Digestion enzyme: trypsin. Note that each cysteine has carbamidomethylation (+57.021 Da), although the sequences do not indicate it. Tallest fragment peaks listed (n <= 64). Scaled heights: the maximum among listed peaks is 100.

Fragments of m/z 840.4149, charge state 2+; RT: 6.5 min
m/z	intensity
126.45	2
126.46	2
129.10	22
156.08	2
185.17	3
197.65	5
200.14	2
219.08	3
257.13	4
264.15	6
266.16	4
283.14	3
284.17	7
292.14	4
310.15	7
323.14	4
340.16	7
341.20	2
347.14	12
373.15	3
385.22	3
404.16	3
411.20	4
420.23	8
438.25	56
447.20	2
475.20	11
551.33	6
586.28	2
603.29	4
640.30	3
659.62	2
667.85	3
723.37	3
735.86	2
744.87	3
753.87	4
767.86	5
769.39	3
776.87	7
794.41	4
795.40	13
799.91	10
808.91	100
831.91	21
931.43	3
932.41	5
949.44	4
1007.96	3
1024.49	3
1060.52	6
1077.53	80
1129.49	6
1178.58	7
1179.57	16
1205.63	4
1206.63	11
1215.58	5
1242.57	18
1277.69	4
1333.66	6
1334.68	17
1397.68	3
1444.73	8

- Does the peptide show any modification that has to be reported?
  Modified: yes (oxidation on M1).

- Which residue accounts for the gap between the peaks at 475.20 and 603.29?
  gap=128.09; residue=lysine (K); residue mass=128.09

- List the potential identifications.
  M[Oxidation]AQGAKPGEGGELPGHK [high]

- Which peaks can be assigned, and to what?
  y11	1077.53
y4	438.25
y1-H2O	129.10
precursor-NH3 2+	831.91
b13	1242.57
b3	347.14
b5	475.20
y4-H2O	420.23
y15-NH3	1444.73
b4-CH4SO	340.16
b13-CH4SO	1178.58
y2	284.17
y11-NH3	1060.52
b12	1129.49
y5	551.33
b6	603.29
internal PGH	292.14
b5-CH4SO	411.20
internal AQG	257.13
y2-H2O	266.16
y8	794.41
y12	1205.63
b2	219.08
b3-CH4SO	283.14
b4	404.16
internal QGAK	385.22
y3	341.20
a5	447.20
internal AK	200.14

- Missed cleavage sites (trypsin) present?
  None present.

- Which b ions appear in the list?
  b2, b3, b4, b5, b6, b12 and b13.